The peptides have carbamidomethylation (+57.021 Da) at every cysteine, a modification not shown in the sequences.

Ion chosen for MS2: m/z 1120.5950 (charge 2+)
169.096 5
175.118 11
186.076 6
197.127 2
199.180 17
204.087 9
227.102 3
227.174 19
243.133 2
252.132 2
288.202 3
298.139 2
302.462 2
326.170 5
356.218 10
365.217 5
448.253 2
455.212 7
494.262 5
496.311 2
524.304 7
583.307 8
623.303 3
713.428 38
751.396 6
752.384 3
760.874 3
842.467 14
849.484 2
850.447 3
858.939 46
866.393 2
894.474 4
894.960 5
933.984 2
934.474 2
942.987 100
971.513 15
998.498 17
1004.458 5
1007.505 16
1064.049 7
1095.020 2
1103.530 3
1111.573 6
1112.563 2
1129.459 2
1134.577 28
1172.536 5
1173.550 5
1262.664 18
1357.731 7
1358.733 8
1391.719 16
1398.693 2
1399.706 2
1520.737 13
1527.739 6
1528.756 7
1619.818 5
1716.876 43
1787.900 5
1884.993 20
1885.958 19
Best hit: ILEPAPVEEKYEEPQSLIR
Match probability: 99%
Modified residues: none
Molecular formula: C101H162N24O33
Calculated monoisotopic mass: 2239.1736 Da
Precursor error: +0.8 ppm
Explained intensity: 84%
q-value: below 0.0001
Residues whose order the peaks leave open: P14-L17
Peak identities: 169.096 int PA | 175.118 y1 | 197.127 int PV | 199.180 a2 | 227.102 int EP | 227.174 b2 | 243.133 int LE | 288.202 y2 | 298.139 int EPA | 326.170 int PVE | 356.218 b3 | 365.217 int PAPV | 455.212 int PVEE | 494.262 int PAPVE | 496.311 a5 | 524.304 b5 | 583.307 int PVEEK | 623.303 int PAPVEE | 713.428 y6 | 760.874 y12^2 | 842.467 y7 | 849.484 b8 | 858.939 y14^2 | 894.474 y15^2 | 933.984 y16-H2O^2 | 934.474 y16-NH3^2 | 942.987 y16^2 | 971.513 y8 | 998.498 y17-H2O^2 | 1007.505 y17^2 | 1064.049 y18^2 | 1111.573 p-H2O^2 | 1134.577 y9 | 1262.664 y10 | 1391.719 y11 | 1398.693 b12 | 1399.706 b12 isotope | 1520.737 y12 | 1527.739 b13 | 1619.818 y13 | 1716.876 y14 | 1787.900 y15 | 1884.993 y16

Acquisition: Species of origin: Nasonia vitripennis. Cleaved with trypsin. Note that the instrument was Q Exactive HF.